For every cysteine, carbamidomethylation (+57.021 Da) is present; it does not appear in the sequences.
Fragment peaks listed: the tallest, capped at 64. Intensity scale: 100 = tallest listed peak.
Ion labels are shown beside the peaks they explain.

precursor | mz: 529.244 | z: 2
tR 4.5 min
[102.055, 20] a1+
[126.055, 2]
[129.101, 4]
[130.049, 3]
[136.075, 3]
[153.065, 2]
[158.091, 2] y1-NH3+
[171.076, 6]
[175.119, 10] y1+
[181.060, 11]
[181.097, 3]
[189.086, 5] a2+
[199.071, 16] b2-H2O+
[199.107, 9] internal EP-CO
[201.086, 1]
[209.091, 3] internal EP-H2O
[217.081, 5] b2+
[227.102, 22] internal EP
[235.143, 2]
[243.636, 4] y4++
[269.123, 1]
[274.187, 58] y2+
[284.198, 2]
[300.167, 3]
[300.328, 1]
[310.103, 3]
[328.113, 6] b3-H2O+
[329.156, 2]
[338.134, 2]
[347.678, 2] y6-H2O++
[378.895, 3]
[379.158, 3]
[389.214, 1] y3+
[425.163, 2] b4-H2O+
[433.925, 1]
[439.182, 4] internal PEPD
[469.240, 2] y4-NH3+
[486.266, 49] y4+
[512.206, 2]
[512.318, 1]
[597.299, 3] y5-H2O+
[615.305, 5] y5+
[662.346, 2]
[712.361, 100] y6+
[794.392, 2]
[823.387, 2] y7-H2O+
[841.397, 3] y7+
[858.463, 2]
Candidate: ESEPEPDVR
Conf.: very high
Modified residues: none
Formula: C43H68N12O19
Cleavages seen: 7 of 8
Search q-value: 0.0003
Measured neutral mass: 1056.473 Da
Residues whose order the peaks leave open: E1-S2

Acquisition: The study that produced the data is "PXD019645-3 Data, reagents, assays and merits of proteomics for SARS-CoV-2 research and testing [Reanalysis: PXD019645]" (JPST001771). The sample: material: cells. Proteolytic enzyme: trypsin. Measurements were performed with Orbitrap Fusion Lumos as the instrument.